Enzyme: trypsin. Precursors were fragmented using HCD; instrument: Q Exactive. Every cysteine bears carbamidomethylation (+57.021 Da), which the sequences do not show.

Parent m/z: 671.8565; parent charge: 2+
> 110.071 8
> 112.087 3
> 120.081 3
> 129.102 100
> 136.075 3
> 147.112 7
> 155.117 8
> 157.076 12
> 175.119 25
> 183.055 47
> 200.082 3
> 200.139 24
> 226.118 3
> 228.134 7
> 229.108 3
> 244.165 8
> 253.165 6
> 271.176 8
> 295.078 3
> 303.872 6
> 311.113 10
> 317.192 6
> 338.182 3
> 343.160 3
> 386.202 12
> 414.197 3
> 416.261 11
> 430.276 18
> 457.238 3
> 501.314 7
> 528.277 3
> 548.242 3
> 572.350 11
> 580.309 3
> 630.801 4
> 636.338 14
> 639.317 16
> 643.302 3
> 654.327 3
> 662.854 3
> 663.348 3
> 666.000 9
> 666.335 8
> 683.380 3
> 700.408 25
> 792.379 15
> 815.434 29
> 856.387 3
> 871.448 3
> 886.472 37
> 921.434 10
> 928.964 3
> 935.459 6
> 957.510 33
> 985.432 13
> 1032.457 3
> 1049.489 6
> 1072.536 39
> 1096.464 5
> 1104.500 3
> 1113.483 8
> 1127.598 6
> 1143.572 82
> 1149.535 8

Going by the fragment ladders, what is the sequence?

A neutral mass of 1341.698 Da follows from the precursor at m/z 671.8565 with charge 2+.

y series | from C-terminus | start H2O + H+ (19.018):
y1 175.119: +156.101 = R
y3 317.192: +142.073 = possibly A + A
y4 430.276: +113.084 = L/I
y5 501.314: +71.038 = A
y6 572.350: +71.036 = A
y7 700.408: +128.058 = Q
y8 815.434: +115.026 = D
y9 886.472: +71.038 = A
y10 957.510: +71.038 = A
y11 1072.536: +115.026 = D
y12 1143.572: +71.036 = A
MH+ - last y ion: 199.13 = maybe A + K; order not shown

The b series goes from the N-terminus, and its starting value is a proton (1.007):
b2 200.139: +199.132 = maybe A + K; order not shown
b3 271.176: +71.037 = A
b4 386.202: +115.026 = D
b5 457.238: +71.036 = A
b6 528.277: +71.039 = A
b7 643.302: +115.025 = D

Combined: [gap 199.132]ADAADQAAL[gap 142.073]R. These steps give only the mass of each gap. Any L could be I.

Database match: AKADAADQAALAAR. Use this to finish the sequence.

AK accounts for the 199.132 gap (calc. 199.132).
AA accounts for the 142.073 gap (calc. 142.074).
Peptide mass: 1341.700 Da (calculated).

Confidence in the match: 99%
Peak identities: Imm-R-NH3 112.087, y1 175.119, b2 200.139, b3-H2O 253.165, b3 271.176, y3 317.192, b4 386.202, y4 430.276, b5 457.238, y5 501.314, b6 528.277, y6 572.350, y13(2+) 636.338, b7 643.302, parent-H2O(2+) 662.854, parent-NH3(2+) 663.348, y7-NH3 683.380, y7 700.408, y8 815.434, y9 886.472, y10 957.510, y11 1072.536, y12 1143.572